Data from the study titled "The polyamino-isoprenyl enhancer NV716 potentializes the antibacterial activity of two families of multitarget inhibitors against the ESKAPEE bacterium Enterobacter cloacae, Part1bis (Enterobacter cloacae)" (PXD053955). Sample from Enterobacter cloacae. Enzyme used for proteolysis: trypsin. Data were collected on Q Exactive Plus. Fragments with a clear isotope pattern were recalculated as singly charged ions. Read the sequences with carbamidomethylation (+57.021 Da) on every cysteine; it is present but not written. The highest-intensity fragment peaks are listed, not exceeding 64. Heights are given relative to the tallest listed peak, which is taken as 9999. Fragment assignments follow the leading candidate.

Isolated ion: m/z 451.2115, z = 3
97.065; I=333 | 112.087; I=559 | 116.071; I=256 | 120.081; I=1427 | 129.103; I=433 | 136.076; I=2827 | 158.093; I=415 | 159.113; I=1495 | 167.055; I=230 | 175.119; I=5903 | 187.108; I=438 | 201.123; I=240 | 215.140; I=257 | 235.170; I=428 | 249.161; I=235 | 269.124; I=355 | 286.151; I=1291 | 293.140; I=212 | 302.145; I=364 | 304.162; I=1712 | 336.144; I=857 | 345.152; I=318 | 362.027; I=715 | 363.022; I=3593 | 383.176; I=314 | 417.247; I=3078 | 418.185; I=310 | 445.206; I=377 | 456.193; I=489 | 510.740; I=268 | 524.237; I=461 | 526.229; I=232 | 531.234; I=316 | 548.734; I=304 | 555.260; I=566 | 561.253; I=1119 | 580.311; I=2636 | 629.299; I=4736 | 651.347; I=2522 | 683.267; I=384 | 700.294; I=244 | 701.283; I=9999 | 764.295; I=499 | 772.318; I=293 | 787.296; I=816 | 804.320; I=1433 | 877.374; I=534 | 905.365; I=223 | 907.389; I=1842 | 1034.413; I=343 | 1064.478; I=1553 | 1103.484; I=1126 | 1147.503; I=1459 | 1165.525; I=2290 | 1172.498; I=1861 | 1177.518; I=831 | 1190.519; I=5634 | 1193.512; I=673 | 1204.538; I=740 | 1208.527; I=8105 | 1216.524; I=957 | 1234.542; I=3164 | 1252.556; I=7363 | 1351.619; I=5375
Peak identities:
- y1 +R, 175.119
- y2 +E, 304.162
- y3 +I, 417.247
- y4 +Y, 580.311
- y5 +A, 651.347
- y6 +D[Cation:Ca], 804.320
- y8 +FL, 1064.478
- y9 +T, 1165.525
- y10 +S, 1252.556
- b2 +VS, 187.108
- b6, 701.283
- b7 +A, 772.318
- b10 +YIE, 1177.518
- y1-17, 158.093
- y2-18, 286.151
- y6-17, 787.296
- y9-18, 1147.503
- y10-18, 1234.542
- b6-18, 683.267
- a2, 159.113
- precursor-18^3+, 445.206
- precursor, 1351.619
- imm(R-17), 112.087
- imm(F), 120.081
- imm(Y), 136.076
Match: VSTFLDAYIER, carrying a calcium ion in place of two protons (+37.947 Da) at an undetermined site
Confidence: 0.90
Observed mass: 1350.613 Da